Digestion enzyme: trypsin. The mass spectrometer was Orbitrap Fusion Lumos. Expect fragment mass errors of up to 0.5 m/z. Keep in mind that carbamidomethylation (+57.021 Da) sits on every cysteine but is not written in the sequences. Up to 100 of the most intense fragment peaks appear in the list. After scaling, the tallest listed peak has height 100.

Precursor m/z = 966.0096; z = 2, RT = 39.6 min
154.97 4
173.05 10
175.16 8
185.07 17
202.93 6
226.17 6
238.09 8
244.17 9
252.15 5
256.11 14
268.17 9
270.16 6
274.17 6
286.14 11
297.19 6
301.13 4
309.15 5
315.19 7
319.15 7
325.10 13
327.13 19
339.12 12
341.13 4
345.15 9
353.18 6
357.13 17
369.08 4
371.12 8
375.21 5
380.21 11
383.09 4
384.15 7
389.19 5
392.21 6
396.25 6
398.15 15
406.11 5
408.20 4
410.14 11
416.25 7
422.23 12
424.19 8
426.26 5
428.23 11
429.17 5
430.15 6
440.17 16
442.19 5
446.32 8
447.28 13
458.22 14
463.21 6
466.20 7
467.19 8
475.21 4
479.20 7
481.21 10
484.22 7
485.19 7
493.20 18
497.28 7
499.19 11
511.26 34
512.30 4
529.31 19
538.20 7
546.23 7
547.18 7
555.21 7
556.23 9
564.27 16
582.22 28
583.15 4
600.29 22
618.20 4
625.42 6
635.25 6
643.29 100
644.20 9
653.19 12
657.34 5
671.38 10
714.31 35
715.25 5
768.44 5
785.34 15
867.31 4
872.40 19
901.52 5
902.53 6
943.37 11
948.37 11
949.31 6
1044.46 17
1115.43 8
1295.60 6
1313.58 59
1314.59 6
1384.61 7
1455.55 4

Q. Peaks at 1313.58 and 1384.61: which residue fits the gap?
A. For a gap of 71.03, the match is alanine (A), with residue mass 71.04.

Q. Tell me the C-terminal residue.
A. K = lysine.

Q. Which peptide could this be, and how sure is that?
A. ATTTTAAPTATASAAPVQTAK 99%

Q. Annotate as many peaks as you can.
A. [(154.97, "b2-H2O"), (173.05, "b2"), (256.11, "b3-H2O"), (274.17, "b3"), (301.13, "y3-H2O"), (319.15, "y3"), (357.13, "b4-H2O"), (375.21, "b4"), (430.15, "y4-NH3"), (447.28, "y4"), (458.22, "b5-H2O"), (529.31, "b6-H2O or y5-NH3"), (546.23, "y5"), (547.18, "b6"), (600.29, "b7-H2O"), (618.20, "b7"), (643.29, "y6"), (644.20, "y6 iso1"), (657.34, "y14 2+"), (714.31, "y7"), (715.25, "b8"), (785.34, "y8"), (872.40, "y9"), (943.37, "y10"), (1044.46, "y11"), (1115.43, "y12"), (1295.60, "y14-H2O"), (1313.58, "y14"), (1314.59, "y14 iso1"), (1384.61, "y15")]